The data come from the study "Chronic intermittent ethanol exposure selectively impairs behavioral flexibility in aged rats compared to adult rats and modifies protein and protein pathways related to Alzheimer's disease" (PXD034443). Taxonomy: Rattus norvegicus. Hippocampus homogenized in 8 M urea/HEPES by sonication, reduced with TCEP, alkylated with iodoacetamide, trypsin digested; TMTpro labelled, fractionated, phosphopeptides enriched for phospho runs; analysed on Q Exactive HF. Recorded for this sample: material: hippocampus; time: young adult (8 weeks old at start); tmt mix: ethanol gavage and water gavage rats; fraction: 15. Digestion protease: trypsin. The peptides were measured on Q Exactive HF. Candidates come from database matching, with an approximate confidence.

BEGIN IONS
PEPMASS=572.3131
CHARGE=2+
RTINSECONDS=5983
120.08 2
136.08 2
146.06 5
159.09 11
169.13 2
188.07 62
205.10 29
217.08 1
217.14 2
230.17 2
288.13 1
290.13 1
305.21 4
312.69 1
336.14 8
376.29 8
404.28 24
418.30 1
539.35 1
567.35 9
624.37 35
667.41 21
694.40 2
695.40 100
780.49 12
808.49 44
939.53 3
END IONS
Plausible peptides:
1) [TMTpro]-VYGALMW [99%]
Chemical formula: C49[13C]7H83N9[15N]2O12S | Monoisotopic mass: 1142.6119 Da | Error: -0.2 ppm | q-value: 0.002 | Observed mass: 1142.612 Da | Peptide ends: one end was not made by the enzyme
Fragment assignments:
136.08	imm Y
159.09	imm W
205.10	y1
305.21	cleaved tag
336.14	y2
376.29	a1
404.28	b1
539.35	a2
567.35	b2
624.37	b3
667.41	a4
695.40	b4
780.49	a5
808.49	b5
939.53	b6